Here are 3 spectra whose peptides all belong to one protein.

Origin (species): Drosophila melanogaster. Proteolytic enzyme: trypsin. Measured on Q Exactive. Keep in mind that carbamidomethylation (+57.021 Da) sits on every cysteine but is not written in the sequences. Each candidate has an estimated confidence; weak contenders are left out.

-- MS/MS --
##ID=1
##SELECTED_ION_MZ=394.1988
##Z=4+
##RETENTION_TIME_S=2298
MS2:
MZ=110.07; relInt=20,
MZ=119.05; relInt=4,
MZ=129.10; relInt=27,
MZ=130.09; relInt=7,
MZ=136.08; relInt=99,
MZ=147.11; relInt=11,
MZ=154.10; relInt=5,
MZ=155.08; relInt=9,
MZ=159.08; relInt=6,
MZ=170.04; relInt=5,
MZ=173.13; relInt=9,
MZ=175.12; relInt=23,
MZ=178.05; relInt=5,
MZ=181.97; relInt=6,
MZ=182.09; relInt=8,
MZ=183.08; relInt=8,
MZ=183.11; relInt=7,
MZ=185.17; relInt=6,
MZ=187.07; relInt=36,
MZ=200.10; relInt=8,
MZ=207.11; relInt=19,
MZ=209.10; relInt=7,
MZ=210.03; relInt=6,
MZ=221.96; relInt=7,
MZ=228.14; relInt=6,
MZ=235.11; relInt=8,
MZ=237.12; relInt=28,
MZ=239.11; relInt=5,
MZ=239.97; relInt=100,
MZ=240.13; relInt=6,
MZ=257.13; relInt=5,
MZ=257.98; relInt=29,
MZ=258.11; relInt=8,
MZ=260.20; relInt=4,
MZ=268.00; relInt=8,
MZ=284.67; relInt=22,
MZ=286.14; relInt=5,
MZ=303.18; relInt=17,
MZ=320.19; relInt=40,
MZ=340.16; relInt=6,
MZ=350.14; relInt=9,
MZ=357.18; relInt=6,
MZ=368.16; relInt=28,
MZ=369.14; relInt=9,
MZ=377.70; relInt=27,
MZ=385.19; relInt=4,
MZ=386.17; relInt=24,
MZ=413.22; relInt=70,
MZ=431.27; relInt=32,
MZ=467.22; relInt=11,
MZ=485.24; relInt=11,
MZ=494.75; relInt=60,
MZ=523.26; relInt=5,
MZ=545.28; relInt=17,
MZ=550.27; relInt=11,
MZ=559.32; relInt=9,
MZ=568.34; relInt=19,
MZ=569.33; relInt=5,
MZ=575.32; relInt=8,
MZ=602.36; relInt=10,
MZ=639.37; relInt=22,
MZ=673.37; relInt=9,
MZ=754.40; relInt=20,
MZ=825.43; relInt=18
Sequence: QAGEVTYADAHKQR 99%
Explained peaks: immonium H (110.07); immonium Y (136.08); internal GE-28 (159.08); y1 (175.12); b2-18 (182.09); b2-17 (183.08); internal GE (187.07); b2 (200.10); internal YA-28 (207.11); internal AH (209.10); internal YA (235.11); b3-18 (239.11); b3 (257.13); internal AGE (258.11); y4^2+ (284.67); internal GEV (286.14); y2 (303.18); y5^2+ (320.19); internal YAD (350.14); internal AGEV (357.18); b4-18 (368.16); b4-17 (369.14); y6^2+ (377.70); b4 (386.17); y7^2+ (413.22); y3 (431.27); b13^3+ (467.22); b5 (485.24); y8^2+ (494.75); y9^2+ (545.28); y4 (568.34); y5 (639.37); y6 (754.40); y7 (825.43)

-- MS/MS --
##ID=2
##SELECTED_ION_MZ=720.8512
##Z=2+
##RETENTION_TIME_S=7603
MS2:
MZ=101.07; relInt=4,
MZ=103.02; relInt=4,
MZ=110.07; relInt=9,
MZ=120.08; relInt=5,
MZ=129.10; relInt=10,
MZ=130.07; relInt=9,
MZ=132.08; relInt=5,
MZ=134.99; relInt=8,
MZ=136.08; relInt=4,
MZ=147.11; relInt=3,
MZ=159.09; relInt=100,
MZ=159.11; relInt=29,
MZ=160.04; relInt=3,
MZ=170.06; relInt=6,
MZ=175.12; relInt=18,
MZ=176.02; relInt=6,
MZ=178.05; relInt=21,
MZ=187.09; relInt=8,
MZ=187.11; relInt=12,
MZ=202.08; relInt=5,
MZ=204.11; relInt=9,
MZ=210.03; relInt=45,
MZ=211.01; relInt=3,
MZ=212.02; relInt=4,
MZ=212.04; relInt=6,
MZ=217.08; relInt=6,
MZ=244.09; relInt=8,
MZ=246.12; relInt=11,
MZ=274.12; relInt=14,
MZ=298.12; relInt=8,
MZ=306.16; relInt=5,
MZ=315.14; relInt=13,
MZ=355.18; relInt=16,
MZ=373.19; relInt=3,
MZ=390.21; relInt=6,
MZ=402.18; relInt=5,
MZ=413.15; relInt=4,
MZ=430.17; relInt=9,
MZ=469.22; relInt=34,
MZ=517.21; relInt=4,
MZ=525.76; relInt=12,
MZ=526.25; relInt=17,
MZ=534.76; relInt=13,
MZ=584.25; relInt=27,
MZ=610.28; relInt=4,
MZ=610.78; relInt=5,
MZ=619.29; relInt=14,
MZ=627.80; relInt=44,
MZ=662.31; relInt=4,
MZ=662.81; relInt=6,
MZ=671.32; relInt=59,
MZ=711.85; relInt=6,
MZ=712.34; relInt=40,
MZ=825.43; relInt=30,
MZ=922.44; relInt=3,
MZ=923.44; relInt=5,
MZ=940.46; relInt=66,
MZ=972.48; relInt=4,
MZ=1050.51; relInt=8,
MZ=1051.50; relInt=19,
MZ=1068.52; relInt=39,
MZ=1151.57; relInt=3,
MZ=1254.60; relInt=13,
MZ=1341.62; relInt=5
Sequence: VSWQDLKDYMR 99%
Explained peaks: immonium Q (101.07); immonium Y (136.08); immonium W (159.09); a2 (159.11); y1 (175.12); b2 (187.11); internal QD (244.09); internal SW-28 (246.12); internal SW (274.12); y2 (306.16); internal WQ (315.14); b3-18 (355.18); b3 (373.19); internal SWQ (402.18); internal WQD (430.17); y3 (469.22); internal SWQD (517.21); y8-18^2+ (525.76); y8-17^2+ (526.25); y8^2+ (534.76); y4 (584.25); y9-17^2+ (619.29); y9^2+ (627.80); y10-18^2+ (662.31); y10-18^2+ iso1 (662.81); y10^2+ (671.32); precursor-18^2+ (711.85); y5 (712.34); y6 (825.43); y7-18 (922.44); y7 (940.46); b8 (972.48); y8-18 (1050.51); y8-17 (1051.50); y8 (1068.52); y9 (1254.60); y10 (1341.62)

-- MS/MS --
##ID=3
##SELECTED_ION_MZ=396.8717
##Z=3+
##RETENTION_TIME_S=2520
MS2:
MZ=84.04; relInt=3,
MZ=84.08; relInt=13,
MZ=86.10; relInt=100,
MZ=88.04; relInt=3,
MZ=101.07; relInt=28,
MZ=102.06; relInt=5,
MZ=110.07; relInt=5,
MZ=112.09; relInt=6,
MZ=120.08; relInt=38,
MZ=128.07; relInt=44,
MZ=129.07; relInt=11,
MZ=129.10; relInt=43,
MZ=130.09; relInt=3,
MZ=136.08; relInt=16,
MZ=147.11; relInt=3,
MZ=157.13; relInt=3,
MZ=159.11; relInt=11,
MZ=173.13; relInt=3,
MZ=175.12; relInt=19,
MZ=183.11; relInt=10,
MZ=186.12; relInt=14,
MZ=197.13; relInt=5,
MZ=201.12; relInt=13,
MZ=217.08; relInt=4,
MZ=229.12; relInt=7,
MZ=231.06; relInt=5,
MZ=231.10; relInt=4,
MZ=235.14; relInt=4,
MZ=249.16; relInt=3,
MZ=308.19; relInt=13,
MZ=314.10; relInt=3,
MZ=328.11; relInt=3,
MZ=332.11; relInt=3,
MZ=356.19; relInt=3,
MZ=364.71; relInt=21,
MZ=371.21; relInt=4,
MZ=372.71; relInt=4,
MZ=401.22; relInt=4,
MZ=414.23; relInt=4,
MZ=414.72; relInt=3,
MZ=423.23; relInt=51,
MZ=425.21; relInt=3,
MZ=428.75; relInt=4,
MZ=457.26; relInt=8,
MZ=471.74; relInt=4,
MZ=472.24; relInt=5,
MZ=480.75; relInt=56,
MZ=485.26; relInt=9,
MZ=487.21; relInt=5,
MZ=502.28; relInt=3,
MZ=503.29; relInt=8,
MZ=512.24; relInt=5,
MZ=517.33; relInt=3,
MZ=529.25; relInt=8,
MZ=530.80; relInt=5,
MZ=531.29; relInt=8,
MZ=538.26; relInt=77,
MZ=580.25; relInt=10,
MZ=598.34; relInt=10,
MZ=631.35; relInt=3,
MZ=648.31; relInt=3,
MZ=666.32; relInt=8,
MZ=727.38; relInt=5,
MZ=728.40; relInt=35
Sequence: LDDTELNGRR 99%
Explained peaks: immonium E-18 (84.04); immonium L/I (86.10); immonium D (88.04); immonium E (102.06); immonium R-17 (112.09); y1 (175.12); a2 (201.12); internal DT (217.08); b2 (229.12); internal DD (231.06); internal TE (231.10); y5^2+ (308.19); internal DDT-18 (314.10); internal DDT (332.11); y6^2+ (372.71); y7-18^2+ (414.23); y7-17^2+ (414.72); y7^2+ (423.23); y8-18^2+ (471.74); y8-17^2+ (472.24); y8^2+ (480.75); y4-17 (485.26); y4 (502.28); y9-18^2+ (529.25); y9^2+ (538.26); y5-17 (598.34); y6-17 (727.38)

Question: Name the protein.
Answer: Serine-arginine protein 55 (B52, P26686).

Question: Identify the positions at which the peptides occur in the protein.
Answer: VSWQDLKDYMR (131-141), QAGEVTYADAHKQR (142-155), LDDTELNGRR (176-185).

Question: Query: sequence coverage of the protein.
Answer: 35 of 376 residues covered (9%).